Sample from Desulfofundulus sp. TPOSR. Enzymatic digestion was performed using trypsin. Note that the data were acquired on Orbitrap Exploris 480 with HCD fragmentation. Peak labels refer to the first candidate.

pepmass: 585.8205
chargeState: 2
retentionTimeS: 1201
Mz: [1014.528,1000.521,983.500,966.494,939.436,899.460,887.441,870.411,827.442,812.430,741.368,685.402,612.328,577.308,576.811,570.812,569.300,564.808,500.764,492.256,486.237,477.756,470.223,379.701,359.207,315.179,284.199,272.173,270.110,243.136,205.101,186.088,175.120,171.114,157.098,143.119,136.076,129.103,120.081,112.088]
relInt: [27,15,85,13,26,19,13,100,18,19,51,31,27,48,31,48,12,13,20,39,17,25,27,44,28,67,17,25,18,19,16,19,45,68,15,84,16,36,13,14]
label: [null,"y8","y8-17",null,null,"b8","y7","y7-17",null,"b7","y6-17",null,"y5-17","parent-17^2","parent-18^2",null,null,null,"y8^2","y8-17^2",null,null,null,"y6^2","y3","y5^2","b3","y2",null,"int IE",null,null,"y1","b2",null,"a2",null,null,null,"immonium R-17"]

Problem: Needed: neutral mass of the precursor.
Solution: 1169.626 Da, which is the difference m/z − 1.00728 multiplied by 2.

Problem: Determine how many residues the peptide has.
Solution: 10 residues long.

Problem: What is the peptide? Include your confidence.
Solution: AVIEENRSPR
Estimated confidence: very strong

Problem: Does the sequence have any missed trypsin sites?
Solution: n = 1; after R7.

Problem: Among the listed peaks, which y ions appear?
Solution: y1, y2, y3, y5, y6, y7 and y8.

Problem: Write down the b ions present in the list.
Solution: b2, b3, b7 and b8.

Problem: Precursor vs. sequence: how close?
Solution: The computed m/z is 585.8149; the error is therefore +9.5 ppm.